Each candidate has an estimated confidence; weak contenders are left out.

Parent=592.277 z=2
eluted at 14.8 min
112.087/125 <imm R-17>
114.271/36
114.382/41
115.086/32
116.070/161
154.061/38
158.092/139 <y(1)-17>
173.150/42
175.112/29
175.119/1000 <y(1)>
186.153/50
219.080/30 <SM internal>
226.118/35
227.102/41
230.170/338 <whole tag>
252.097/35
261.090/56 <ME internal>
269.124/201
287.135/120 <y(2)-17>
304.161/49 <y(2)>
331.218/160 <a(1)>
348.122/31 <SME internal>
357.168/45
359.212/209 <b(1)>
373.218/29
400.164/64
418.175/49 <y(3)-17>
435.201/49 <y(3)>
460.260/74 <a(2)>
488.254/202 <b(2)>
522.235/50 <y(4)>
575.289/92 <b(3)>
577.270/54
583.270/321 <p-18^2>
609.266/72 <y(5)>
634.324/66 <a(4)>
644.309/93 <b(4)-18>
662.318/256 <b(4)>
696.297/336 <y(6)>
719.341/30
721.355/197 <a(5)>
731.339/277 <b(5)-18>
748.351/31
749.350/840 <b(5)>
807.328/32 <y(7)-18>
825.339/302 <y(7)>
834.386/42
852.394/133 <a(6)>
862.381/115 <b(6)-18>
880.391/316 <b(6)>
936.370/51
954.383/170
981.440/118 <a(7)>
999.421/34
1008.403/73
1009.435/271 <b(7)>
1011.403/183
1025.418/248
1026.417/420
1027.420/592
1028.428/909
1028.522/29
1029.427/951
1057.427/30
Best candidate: (tmt)-EESSSMER (99%)
Elemental formula: C43[13C]4H79N12[15N]O20S
Theoretical neutral mass: 1182.5390 Da
Share of listed intensity explained: 58%
Backbone bonds with an ion: 7 of 7
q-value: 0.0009
Source protein: Major urinary protein 3 (Mup3, P04939)
Position in protein: 23-30
Organism: Mus musculus
Neutral mass: 1182.539 Da
Cleavage: one end was not made by the enzyme

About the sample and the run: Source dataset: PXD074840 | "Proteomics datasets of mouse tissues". Species of origin: Mus musculus. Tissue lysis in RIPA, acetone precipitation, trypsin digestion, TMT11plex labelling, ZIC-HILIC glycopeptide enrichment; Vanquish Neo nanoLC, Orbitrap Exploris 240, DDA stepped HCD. Conditions of this sample: strain: C57BL/6N; sex: male and female mixed in TMT set. For digestion, trypsin was used. Measured on Orbitrap Exploris 240 (HCD).